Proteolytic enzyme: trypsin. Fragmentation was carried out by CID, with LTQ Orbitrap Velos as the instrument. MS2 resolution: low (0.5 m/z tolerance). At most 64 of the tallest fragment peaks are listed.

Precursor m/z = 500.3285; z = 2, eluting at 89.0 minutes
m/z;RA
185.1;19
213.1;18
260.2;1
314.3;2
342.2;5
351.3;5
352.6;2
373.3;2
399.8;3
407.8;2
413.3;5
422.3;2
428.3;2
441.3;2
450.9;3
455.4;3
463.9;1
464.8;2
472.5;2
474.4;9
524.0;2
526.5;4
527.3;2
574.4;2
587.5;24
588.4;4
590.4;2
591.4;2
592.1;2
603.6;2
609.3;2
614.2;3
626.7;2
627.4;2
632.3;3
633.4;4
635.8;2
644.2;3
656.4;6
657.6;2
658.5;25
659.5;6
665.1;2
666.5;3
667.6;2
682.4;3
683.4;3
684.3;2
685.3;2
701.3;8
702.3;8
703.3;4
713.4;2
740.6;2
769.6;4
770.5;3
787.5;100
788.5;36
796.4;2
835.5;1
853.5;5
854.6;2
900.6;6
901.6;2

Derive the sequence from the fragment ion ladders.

Precursor m/z = 500.3285, charge = 2+, neutral mass = 998.642 Da.

y fragments, read from the C-terminus, starting with one water and one proton (19.018):
y2 260.2: +241.2 = a gap that fits K/Q + L/I (order open)
y3 373.3: +113.1 = L/I
y4 474.4: +101.1 = T
y5 587.5: +113.1 = L/I
y6 658.5: +71.0 = A
y7 787.5: +129.0 = E
y8 900.6: +113.1 = L/I
Last y -> MH+ (whole peptide): 99.0 = V

b ladder (N-terminus first), start = proton (1.007):
b2 213.1: +212.1 = a gap that fits D + P, or L/I + V (order open)
b3 342.2: +129.1 = E
b4 413.3: +71.1 = A
b5 526.5: +113.2 = L/I
b6 627.4: +100.9 = T
Gap from the last b ion to MH+ - H2O: 354.2 = a gap, left open

Sequence with mass gaps: VLEALTL<gap 241.2>. Any L could be I.

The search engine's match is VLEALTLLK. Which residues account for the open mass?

Gap 241.2 -> LK (241.179)
Calculated mass 998.638 Da; observed 998.642 Da.

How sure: 99%
Identified fragments: 185.1 -> a2, 213.1 -> b2, 260.2 -> y2, 342.2 -> b3, 373.3 -> y3, 413.3 -> b4, 450.9 -> y8++, 474.4 -> y4, 526.5 -> b5, 587.5 -> y5, 588.4 -> y5 13C, 627.4 -> b6, 658.5 -> y6, 659.5 -> y6 13C, 787.5 -> y7, 788.5 -> y7 13C, 900.6 -> y8, 901.6 -> y8 13C